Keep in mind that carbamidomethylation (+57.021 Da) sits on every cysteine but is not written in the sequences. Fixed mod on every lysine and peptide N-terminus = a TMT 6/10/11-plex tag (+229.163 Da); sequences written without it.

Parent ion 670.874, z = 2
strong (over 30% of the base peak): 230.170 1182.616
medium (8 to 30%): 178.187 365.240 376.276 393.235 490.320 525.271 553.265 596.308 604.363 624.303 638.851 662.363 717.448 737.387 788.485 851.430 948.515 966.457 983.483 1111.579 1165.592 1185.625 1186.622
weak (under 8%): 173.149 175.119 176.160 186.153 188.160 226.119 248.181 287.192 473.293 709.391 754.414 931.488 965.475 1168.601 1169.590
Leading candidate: YCALNNK
Estimated confidence: 99%
Runners-up: none in contention
PTMs: only the fixed ones
Elemental formula: C53[13C]8H99N13[15N]2O16S
Explained intensity: 65%
Cleavages seen: 6 of 6
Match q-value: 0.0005
Source protein: GTPase IMAP family member 4 (GIMAP4, Q9NUV9)
Protein's organism: Homo sapiens
Precursor neutral mass: 1339.733 Da
Annotation:
376.276: y1 +K
490.320: y2 +N
604.363: y3 +N
717.448: y4 +L
788.485: y5 +A
948.515: y6 +C
393.235: b1 +Y
553.265: b2 +C
624.303: b3 +A
737.387: b4 +L
851.430: b5 +N
965.475: b6 +N
473.293: y2-NH3
931.488: y6-NH3
365.240: a1
525.271: a2
596.308: a3
709.391: a4
662.363: prec-NH3^2
230.170: tag ion

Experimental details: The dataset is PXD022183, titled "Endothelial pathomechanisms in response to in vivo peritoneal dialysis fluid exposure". Source organism: Homo sapiens. Micro-dissected arteriolar rings lysed in urea/thiourea/CHAPS buffer, FASP tryptic digestion, TMT 10-plex labelling, pooled, high-pH reverse-phase offline fractionation, low-pH nano-LC-MS/MS with data-dependent top-15 HCD on Orbitrap. The digestion used trypsin. Mass spectrometer: Q Exactive. Fragmentation method: HCD.